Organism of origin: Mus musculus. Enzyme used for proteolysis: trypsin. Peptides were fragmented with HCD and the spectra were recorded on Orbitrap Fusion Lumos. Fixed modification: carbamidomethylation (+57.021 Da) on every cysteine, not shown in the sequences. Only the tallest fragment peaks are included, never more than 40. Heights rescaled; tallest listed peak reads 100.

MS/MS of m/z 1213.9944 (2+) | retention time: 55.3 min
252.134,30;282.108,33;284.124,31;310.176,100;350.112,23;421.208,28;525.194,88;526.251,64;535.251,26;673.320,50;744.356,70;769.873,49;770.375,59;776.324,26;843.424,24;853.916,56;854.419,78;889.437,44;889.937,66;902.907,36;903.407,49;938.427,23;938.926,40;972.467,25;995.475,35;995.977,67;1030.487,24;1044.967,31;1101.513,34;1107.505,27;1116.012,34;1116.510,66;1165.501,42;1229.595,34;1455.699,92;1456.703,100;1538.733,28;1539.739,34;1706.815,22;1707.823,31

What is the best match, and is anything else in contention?
  DGS[+79.9663]PDAPAT[+79.9663]PEKEEVAFSEYK (prob. 0.99)

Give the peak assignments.
284.124: int. PDA; 310.176: y2; 350.112: int. PAT[+79.9663]; 421.208: y3-H2O; 525.194: b6-H3PO4; 526.251: y4; 673.320: y5; 744.356: y6; 769.873: y13-H3PO4²⁺; 770.375: y13-H3PO4²⁺ iso1; 843.424: y7; 853.916: y15-H3PO4²⁺; 854.419: y15-H3PO4²⁺ iso1; 889.437: y16-H3PO4²⁺; 889.937: y16-H3PO4²⁺ iso1; 902.907: y15²⁺; 903.407: y15²⁺ iso1; 938.427: y16²⁺; 938.926: y16²⁺ iso1; 972.467: y8; 995.475: y18-H3PO4²⁺; 995.977: y18-H3PO4²⁺ iso1; 1101.513: y9; 1229.595: y10; 1455.699: y12; 1456.703: y12 iso1; 1538.733: y13-H3PO4; 1539.739: y13-H3PO4 iso1; 1706.815: y15-H3PO4; 1707.823: y15-H3PO4 iso1